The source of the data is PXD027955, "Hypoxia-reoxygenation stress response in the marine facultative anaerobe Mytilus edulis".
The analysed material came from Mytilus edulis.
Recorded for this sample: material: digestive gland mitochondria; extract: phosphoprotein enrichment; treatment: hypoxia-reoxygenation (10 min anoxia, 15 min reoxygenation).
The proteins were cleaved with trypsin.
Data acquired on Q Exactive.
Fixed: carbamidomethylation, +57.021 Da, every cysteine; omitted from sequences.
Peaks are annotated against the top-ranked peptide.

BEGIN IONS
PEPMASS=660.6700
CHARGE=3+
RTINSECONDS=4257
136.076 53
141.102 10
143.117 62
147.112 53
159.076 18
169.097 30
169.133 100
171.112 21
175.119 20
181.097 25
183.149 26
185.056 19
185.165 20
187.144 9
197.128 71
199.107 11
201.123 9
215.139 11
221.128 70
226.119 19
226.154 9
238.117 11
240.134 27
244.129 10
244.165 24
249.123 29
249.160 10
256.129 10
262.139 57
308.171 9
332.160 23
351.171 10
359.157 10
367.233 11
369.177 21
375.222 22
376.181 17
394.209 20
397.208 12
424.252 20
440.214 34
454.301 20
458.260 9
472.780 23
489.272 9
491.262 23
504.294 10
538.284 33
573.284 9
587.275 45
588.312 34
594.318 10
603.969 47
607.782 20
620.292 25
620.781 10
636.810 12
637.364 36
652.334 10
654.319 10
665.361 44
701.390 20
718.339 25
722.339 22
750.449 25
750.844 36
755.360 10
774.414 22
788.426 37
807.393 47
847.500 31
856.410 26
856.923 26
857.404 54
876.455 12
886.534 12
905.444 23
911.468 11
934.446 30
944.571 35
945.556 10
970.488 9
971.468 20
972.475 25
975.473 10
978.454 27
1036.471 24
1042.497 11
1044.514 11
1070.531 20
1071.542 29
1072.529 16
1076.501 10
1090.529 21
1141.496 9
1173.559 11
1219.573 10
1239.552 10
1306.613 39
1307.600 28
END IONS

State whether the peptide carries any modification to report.
No, none.

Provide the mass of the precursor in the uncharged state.
The calculation (m/z − 1.00728) × 3 returns 1978.988 Da.

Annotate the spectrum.
m/z 136.076: immonium Y
m/z 143.117: a_2+
m/z 147.112: y_1+
m/z 171.112: b_2+
m/z 244.129: y_2-H2O+
m/z 262.139: y_2+
m/z 308.171: int(LGH)
m/z 367.233: b_4+
m/z 375.222: y_3+
m/z 504.294: int(PVLGH)
m/z 538.284: y_4+
m/z 603.969: y_16+++
m/z 637.364: y_5+
m/z 722.339: y_12++
m/z 750.844: y_13++
m/z 774.414: y_6+
m/z 807.393: y_14++
m/z 856.923: y_15++
m/z 905.444: y_16++
m/z 934.446: y_7+
m/z 1072.529: y_9-H2O+
m/z 1090.529: y_9+
m/z 1219.573: y_10+
m/z 1306.613: y_11+

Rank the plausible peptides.
GIPVLGHSEGVCHVYIDK
Confidence in the match: firm, 99%
Other possibilities: none close